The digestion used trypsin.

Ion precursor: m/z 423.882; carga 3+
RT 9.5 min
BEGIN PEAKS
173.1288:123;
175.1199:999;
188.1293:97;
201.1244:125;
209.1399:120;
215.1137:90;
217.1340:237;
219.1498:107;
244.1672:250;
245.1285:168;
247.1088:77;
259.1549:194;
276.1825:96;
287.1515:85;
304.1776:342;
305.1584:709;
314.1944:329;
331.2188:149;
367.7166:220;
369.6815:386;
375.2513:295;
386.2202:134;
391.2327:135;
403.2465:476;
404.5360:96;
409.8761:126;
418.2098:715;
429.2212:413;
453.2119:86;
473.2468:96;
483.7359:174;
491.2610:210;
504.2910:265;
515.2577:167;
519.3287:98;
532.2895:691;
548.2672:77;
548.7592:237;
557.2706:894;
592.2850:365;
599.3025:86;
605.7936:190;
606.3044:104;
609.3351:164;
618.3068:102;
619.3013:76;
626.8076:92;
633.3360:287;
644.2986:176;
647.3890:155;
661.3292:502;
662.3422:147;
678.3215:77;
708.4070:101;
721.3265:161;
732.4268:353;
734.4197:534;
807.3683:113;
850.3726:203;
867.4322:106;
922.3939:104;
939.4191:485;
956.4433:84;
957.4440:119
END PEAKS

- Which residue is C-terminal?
  Arginine, i.e. R.

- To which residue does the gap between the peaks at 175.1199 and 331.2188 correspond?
  gap=156.0989; residue=arginine (R); residue mass=156.1011

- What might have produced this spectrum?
  1) RFVEEYDRR - 0.99

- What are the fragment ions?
  175.1199: y1, 331.2188: y2, 305.1584: y4^2, 369.6815: y5^2, 483.7359: y7^2, 557.2706: y8^2, 304.1776: b2, 403.2465: b3, 532.2895: b4, 661.3292: b5, 939.4191: b7, 548.2672: b8^2, 314.1944: y2-NH3, 429.2212: y3-NH3, 215.1137: y3-NH3^2, 592.2850: y4-NH3, 721.3265: y5-NH3, 850.3726: y6-NH3, 548.7592: y8-NH3^2, 287.1515: b2-NH3, 386.2202: b3-NH3, 515.2577: b4-NH3, 644.2986: b5-NH3, 807.3683: b6-NH3, 922.3939: b7-NH3, 276.1825: a2, 375.2513: a3, 504.2910: a4, 633.3360: a5, 418.2098: precursor-NH3^3

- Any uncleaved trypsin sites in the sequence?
  2 missed, following R1 and R8.

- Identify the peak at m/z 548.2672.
  The ion at m/z 548.2672 is b8^2, corresponding to the first 8 residues (RFVEEYDR), charge 2+.